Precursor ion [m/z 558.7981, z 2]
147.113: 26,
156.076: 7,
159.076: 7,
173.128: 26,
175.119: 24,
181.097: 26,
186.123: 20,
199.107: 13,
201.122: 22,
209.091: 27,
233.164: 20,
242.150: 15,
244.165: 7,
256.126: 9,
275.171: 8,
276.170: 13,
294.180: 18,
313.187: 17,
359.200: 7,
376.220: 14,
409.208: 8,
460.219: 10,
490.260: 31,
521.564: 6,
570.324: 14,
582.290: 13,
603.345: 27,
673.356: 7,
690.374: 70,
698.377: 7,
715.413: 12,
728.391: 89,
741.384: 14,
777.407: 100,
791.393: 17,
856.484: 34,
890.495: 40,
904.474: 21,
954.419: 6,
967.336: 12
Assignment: EPLSSINTQK
Match confidence: 99%
Modified residues: none
Molecular formula: C47H81N13O18
Theoretical neutral mass: 1115.5823 Da
Share of listed intensity explained: 50%
Backbone bonds with an ion: 8 of 9
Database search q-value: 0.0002
Source protein: Transcription initiation factor TFIID subunit 3 (TAF3, Q5VWG9)
Residues: 214-223
Organism: Homo sapiens
Stretches of unproven order: E1-P2
What each peak is:
147.113	y1
173.128	int(LS-CO)
199.107	a2
201.122	int(LS)
209.091	b2-H2O
275.171	y2
376.220	y3
409.208	b4-H2O
490.260	y4
603.345	y5
673.356	y6-NH3
690.374	y6
741.384	b7
777.407	y7
890.495	y8

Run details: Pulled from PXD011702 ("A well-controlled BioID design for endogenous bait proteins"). organism=Homo sapiens. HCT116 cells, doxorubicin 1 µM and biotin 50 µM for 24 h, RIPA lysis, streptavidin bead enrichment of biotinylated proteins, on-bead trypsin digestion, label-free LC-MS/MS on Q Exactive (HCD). Sample conditions: strain: HCT116; material: cells; treatment: doxorubicin and biotin; dose: doxorubicin 1 µM; biotin 50 µM; time: 24 h; medium: McCoy's 5A with dialyzed FBS; extract: streptavidin enrichment of biotinylated proteins. Peptides were produced with trypsin as the protease. Spectra were acquired on Q Exactive. Peaks come from MaxQuant's processed lists, in which most multiply charged fragments are given as 1+.